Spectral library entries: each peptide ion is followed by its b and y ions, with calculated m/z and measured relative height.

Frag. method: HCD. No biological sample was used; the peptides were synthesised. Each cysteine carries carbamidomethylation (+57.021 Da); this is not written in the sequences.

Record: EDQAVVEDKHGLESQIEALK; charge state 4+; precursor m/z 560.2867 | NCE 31
147.113 56 y1
245.077 5 b2
260.197 34 y2
287.184 9 y5^2
331.234 51 y3
373.135 6 b3
444.173 16 b4
460.277 100 y4
543.241 8 b5
565.969 16 y15^3
573.361 85 y5
612.833 15 y11^2
622.670 5 y17^3
676.880 5 y12^2
698.011 6 b19^3
701.419 5 y6
734.394 24 y13^2
769.360 36 b14^2
788.451 32 y7
798.915 34 y14^2
833.389 12 b15^2
848.449 36 y15^2
897.983 5 y16^2
917.494 12 y8
1087.599 6 y10

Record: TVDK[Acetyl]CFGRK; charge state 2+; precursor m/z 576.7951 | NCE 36
147.113 6 y1
201.123 19 b2
303.214 2 y2
316.150 4 b3
360.235 13 y3
419.224 18 y6^2
476.737 23 y7^2
486.256 1 b4
507.304 20 y4
526.271 8 y8^2
667.334 47 y5
837.440 37 y6
952.467 100 y7
1006.477 2 b8
1051.535 4 y8

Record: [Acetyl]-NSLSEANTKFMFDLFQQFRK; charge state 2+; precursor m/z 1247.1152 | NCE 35
244.093 75 b2
303.214 12 y2
357.177 81 b3
444.209 34 b4
450.282 12 y3
573.251 13 b5
578.341 22 y4
644.289 21 b6
706.399 29 y5
753.882 5 y11^2
758.332 3 b7
817.929 11 y12^2
853.468 30 y6
859.379 18 b8
868.453 10 y13^2
925.475 14 y14^2
960.993 15 y15^2
966.552 100 y7
1025.514 6 y16^2
1069.030 14 y17^2
1081.579 41 y8
1125.572 5 y18^2
1134.543 17 b10
1169.089 8 y19^2
1174.062 11 b19^2
1228.647 46 y9
1265.583 6 b11
1359.688 60 y10
1506.756 79 y11
1527.678 7 b13
1634.851 20 y12
1735.899 11 y13
1849.942 8 y14
1920.979 3 y15

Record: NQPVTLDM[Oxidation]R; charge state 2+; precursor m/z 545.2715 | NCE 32
175.119 4 y1
243.109 46 b2
322.154 18 y2
340.162 3 b3
424.221 31 y7^2
437.181 8 y3
550.265 8 y4
651.313 36 y5
750.381 10 y6
847.434 100 y7

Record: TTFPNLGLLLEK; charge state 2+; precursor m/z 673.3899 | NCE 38
147.113 47 y1
203.103 94 b2
276.155 55 y2
389.239 74 y3
498.808 43 y9^2
502.324 81 y4
572.342 6 y10^2
615.408 23 y5
672.429 100 y6
785.513 58 y7
899.556 62 y8
996.609 94 y9
1143.677 9 y10

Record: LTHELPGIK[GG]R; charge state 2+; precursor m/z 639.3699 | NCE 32
175.119 5 y1
352.198 14 b3
417.257 3 y2
481.241 33 b4
532.304 37 y8^2
582.828 7 y9^2
587.362 5 y4
594.325 12 b5
684.415 100 y5
797.499 36 y6
926.542 33 y7
1063.601 7 y8

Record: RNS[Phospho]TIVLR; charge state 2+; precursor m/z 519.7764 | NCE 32
175.119 100 y1
271.151 32 b2
288.203 22 y2
387.271 31 y3
438.150 5 b3
500.355 15 y4
601.403 61 y5
652.281 13 b5
751.350 29 b6
768.402 7 y6
864.434 16 b7

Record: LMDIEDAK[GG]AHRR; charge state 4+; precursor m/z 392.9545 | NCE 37
175.119 75 y1
234.643 3 y3^2
245.132 18 b2
261.156 4 y5^3
270.162 11 y4^2
323.178 3 y7^3
331.220 3 y2
360.159 47 b3
391.231 11 y5^2
426.749 100 y6^2
468.279 8 y3
484.263 50 y7^2
539.316 10 y4
548.784 61 y8^2
605.326 32 y9^2
662.839 30 y10^2

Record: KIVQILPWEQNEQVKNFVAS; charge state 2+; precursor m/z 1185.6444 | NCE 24
341.255 5 b3
469.313 3 b4
537.267 4 y5
582.397 23 b5
665.362 17 y6
695.481 100 b6
764.430 6 y7
892.489 4 y8
917.515 5 b15^2
974.536 9 b16^2
978.614 5 b8
1048.070 35 b17^2
1065.055 4 y18^2
1097.605 98 b18^2
1107.656 10 b9
1133.123 70 b19^2
1135.574 4 y10
1263.633 6 y11
1392.675 5 y12
1675.807 38 y14
1705.927 8 b14
1788.891 8 y15

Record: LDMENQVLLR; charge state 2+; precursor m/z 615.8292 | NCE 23
175.119 33 y1
229.118 40 b2
288.203 37 y2
360.159 13 b3
401.287 50 y3
436.253 2 y7^2
489.201 18 b4
500.355 37 y4
501.774 100 y8^2
559.287 11 y9^2
603.244 9 b5
628.414 23 y5
731.303 11 b6
742.457 70 y6
830.371 15 b7
871.500 57 y7
943.455 12 b8
1002.540 50 y8
1056.539 10 b9
1117.567 28 y9

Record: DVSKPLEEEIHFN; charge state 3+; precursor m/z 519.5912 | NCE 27
133.061 3 y1
215.103 29 b2
280.129 7 y2
302.135 1 b3
417.188 13 y3
530.272 10 y4
564.272 48 y9^2
628.320 8 y10^2
640.366 4 b6
659.315 9 y5
671.836 100 y11^2
721.370 2 y12^2
769.409 3 b7
788.357 15 y6
898.452 2 b8
917.400 5 y7
1030.484 2 y8
1127.537 26 y9